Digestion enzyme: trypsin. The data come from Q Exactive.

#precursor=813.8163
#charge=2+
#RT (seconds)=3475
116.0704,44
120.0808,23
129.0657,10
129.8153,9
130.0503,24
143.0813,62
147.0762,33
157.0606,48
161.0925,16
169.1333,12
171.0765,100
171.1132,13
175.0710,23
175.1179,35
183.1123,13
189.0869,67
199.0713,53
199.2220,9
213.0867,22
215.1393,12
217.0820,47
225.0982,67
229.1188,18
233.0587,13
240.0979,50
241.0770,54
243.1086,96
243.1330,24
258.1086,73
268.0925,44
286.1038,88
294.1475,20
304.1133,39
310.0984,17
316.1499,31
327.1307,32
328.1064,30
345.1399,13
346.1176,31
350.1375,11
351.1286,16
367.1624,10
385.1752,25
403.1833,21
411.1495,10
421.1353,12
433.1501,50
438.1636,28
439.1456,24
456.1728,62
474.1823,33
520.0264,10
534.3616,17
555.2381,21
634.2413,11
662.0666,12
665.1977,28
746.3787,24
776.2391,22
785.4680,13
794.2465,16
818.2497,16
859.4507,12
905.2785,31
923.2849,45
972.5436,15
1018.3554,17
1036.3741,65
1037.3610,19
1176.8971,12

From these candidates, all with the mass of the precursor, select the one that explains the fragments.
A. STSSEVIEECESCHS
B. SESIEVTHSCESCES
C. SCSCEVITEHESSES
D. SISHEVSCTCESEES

Option A. Per candidate, the matched b and y ions number 8 for A, 2 for B, 0 for C and 0 for D.

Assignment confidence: 99%
Marked peaks:
| m/z | ion |
|---|---|
| 243.11 | y2 |
| 346.12 | y3 |
| 433.15 | y4 |
| 665.20 | y6 |
| 794.25 | y7 |
| 923.28 | y8 |
| 1036.37 | y9 |
| 189.09 | b2 |
| 225.10 | y2-H2O |
| 328.11 | y3-H2O |
| 776.24 | y7-H2O |
| 905.28 | y8-H2O |
| 1018.36 | y9-H2O |
| 171.08 | b2-H2O |
| 258.11 | b3-H2O |
| 345.14 | b4-H2O |
| 474.18 | b5-H2O |
| 161.09 | a2 |
| 286.10 | int. SSE-H2O |
| 304.11 | int. SSE |
| 316.15 | int. SEV |
| 403.18 | int. SSEV |